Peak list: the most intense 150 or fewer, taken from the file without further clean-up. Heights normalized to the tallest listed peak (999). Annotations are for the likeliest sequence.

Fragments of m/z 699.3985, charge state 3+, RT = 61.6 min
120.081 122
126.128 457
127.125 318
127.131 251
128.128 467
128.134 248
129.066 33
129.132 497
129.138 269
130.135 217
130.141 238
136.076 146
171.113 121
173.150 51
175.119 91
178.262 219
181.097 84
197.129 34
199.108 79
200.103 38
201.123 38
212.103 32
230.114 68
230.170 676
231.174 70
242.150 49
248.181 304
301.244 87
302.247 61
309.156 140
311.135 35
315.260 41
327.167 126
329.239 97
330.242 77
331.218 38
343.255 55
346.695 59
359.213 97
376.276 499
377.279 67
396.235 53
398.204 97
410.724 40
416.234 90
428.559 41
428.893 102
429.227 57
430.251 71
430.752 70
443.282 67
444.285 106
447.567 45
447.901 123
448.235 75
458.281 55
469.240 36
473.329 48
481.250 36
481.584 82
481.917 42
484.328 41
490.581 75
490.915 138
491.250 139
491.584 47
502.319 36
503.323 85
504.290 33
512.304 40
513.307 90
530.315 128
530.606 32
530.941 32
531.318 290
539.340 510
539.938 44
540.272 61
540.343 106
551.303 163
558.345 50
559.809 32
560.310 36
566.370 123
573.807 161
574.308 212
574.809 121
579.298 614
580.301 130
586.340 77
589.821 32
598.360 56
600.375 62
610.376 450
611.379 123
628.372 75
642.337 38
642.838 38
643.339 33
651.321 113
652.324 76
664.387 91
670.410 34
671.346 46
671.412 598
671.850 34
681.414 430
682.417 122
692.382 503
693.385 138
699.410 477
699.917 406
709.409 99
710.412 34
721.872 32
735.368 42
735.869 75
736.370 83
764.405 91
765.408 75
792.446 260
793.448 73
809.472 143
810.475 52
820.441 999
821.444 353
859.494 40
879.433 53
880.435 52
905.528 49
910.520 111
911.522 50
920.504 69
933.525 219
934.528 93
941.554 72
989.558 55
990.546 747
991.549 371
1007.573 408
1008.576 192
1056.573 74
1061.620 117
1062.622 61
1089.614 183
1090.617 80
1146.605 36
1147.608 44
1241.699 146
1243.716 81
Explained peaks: y1 +K(+229.16) (376.276) | y2 +Y (539.340) | y3 +A (610.376) | y4 +A (681.414) | y5 +Q (809.472) | y6 +T (910.520) | y7 +P (1007.573) | y7^2+ (504.290) | b1 +(+229.16)-E (359.213) | b2 +G (416.234) | b3 +Y (579.298) | b4 +L (692.382) | b5 +Q (820.441) | b6 +I (933.525) | b7 +G (990.546) | b8 +V (1089.614) | y4-17 (664.387) | y5-17 (792.446) | y7-18 (989.558) | a1 (331.218) | a3 (551.303) | a6 (905.528) | a8 (1061.620) | int(IG) (171.113) | int(PT-18) (181.097) | int(VP) (197.129) | int(PT) (199.108) | int(QA) (200.103) | int(TQ-18) (212.103) | int(TQ) (230.114) | int(LQ) (242.150) | int(PTQ-18) (309.156) | int(PTQ) (327.167) | int(PTQA) (398.204) | int(PTQAA) (469.240) | immonium Y (136.076) | tag ion (230.170) | reporter (126.128) | reporter (127.125) | reporter (127.131) | reporter (128.128) | reporter (128.134) | reporter (129.132) | reporter (129.138) | reporter (130.135) | reporter (130.141) | tag ion 13C (231.174) | y1 13C (377.279) | y2 13C (540.343) | b3 13C (580.301) | y3 13C (611.379) | y4 13C (682.417) | b4 13C (693.385) | y5-17 13C (793.448) | y5 13C (810.475) | b5 13C (821.444) | y6 13C (911.522) | b6 13C (934.528) | b7 13C (991.549) | y7 13C (1008.576) | a8 13C (1062.622) | b8 13C (1090.617)
Possible identities: {"(+229.16)-EGYLQIGVPTQAAYK(+229.16)": 0.99}
Mods: a TMT 6/10/11-plex tag on the N-terminus and a TMT 6/10/11-plex tag on K15 | Theoretical neutral mass: 2095.1719 Da | Matched intensity: 63% | Bond coverage: 14 of 14 | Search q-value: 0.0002 | Measured neutral mass: 2095.174 Da | Order not shown by the fragments: none

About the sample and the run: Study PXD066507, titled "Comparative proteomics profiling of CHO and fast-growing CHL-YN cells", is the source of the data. Material from Cricetulus griseus was analysed. Sample details: tmt channels: CHO-K1-IgG cells, CHL-YN-IgG cells, lung tissue (triplicates); fraction: 12. Proteins were subjected to digestion with trypsin. Instrument: Orbitrap Fusion Lumos; fragmentation: HCD.